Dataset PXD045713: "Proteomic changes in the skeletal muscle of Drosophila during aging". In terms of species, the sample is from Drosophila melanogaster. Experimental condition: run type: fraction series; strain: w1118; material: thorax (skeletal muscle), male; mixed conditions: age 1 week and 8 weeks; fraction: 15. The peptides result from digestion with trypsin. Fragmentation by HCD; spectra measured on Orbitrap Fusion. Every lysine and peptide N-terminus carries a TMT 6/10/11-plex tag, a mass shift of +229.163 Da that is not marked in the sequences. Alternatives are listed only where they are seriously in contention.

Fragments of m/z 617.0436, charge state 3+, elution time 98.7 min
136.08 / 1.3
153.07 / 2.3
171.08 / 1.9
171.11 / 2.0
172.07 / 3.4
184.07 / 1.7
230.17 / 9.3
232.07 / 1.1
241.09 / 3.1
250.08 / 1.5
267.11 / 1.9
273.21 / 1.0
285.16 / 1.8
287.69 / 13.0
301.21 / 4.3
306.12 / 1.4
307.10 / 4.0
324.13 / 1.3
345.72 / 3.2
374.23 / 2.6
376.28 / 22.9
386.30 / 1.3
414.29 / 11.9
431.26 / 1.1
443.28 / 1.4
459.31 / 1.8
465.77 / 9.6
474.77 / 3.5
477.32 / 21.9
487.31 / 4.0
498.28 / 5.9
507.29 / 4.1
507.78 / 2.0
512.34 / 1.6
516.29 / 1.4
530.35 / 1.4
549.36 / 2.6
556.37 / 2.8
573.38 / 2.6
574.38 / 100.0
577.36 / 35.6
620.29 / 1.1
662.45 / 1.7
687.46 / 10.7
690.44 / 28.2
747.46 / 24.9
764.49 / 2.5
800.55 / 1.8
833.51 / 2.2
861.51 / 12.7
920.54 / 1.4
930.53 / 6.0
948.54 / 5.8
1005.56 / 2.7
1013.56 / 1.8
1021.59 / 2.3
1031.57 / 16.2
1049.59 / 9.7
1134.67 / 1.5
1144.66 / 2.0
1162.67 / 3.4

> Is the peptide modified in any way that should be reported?
No modifications to list.

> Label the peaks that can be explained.
ion	m/z
y3	574.38
b3	577.36
b4	690.44
b5	747.46
y1	376.28
y2	477.32
b8-H2O	1031.57
y3++	287.69
b6	861.51
b2	414.29
y4	687.46
b8	1049.59
tag ion	230.17
b7-H2O	930.53
b7	948.54
b1	301.21
b9	1162.67
internal GN	172.07
y3-H2O	556.37
a3	549.36
a8	1021.59
a6	833.51
internal LG	171.11
b9-H2O	1144.66
y2-H2O	459.31
y5	800.55
internal LGN	285.16
a4	662.45
a9	1134.67
a7	920.54
a2	386.30
immonium Y	136.08
a1	273.21

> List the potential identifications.
ALYLGNSTLIPTK
Assignment confidence: secure
Next best: nothing close

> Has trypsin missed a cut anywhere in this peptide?
No site was missed.

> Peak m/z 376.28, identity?
That peak, m/z 376.28, is y1: the last residue (K), charge 1+.

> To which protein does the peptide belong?
LD37516p (Dmel\CG11771, Q9VC06), residues 119 to 131.

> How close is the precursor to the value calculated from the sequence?
With a calculated m/z of 617.0448, the error comes to -2.0 ppm.